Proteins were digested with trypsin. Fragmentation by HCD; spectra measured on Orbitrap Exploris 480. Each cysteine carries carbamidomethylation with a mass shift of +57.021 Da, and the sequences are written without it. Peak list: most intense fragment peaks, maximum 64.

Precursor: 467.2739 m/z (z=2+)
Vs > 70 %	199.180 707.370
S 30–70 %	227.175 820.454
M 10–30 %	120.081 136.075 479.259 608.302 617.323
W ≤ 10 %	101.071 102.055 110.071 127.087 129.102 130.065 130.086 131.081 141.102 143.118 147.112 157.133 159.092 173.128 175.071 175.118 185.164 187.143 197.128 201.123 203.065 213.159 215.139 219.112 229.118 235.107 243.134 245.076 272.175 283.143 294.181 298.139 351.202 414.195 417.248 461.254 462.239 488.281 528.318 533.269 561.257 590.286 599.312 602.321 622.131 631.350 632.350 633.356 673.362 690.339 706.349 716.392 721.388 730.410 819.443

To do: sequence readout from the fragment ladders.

The uncharged mass of the precursor at m/z 467.2739 (2+) is 932.533 Da.

y series | from C-terminus | start H2O + H+ (19.018):
y1 147.112: +128.094 = K
y2 294.181: +147.069 = F
y3 351.202: +57.021 = G
y4 479.259: +128.057 = Q
y5 608.302: +129.043 = E
y6 707.370: +99.068 = V
y7 820.454: +113.084 = L/I
From the final y ion to the whole peptide (MH+): 113.09 = L/I

Answer: the peptide is ILVEQGFK, with calculated mass 932.533 Da. The mass differences alone cannot distinguish L from I.

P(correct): 99%
Fragment assignments: 147.112 y(1); 294.181 y(2); 351.202 y(3); 479.259 y(4); 608.302 y(5); 707.370 y(6); 820.454 y(7); 227.175 b(2); 129.102 y(1)-H2O; 130.086 y(1)-NH3; 590.286 y(5)-H2O; 690.339 y(6)-NH3; 199.180 a(2); 185.164 internal LV-CO; 201.123 internal VE-CO; 213.159 internal LV; 229.118 internal VE; 414.195 internal VEQG; 101.071 imm(Q); 102.055 imm(E); 120.081 imm(F)